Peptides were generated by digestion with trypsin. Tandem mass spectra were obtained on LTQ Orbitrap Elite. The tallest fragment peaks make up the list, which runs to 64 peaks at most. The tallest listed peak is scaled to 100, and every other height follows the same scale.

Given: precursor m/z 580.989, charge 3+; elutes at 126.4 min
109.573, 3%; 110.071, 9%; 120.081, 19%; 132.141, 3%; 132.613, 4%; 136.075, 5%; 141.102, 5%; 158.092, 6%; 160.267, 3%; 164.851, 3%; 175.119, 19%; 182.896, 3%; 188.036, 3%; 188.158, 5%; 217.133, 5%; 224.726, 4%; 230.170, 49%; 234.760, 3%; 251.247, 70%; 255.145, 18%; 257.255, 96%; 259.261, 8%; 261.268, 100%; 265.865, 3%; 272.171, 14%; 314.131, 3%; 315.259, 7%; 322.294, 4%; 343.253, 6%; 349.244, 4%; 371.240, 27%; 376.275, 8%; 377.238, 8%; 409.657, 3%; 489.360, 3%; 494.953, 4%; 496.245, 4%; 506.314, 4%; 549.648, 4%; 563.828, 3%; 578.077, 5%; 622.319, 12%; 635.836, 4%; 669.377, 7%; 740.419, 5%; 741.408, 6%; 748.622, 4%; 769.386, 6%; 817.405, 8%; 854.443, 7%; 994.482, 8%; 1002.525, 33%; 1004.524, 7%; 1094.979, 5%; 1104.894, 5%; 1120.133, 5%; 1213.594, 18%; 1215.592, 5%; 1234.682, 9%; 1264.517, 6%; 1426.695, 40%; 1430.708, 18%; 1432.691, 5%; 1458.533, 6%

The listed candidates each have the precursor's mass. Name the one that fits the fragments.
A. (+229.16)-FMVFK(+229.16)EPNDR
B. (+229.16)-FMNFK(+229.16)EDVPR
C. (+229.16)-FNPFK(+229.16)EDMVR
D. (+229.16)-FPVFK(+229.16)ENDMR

(+229.16)-FMNFK(+229.16)EDVPR, choice B.

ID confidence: 0.99
Peak annotations: 120.081: immonium F, 158.092: y1-NH3, 175.119: y1, 230.170: tag ion, 255.145: y2-NH3, 272.171: y2, 349.244: a1, 371.240: y3, 377.238: b1, 563.828: b5²⁺, 622.319: b3, 769.386: b4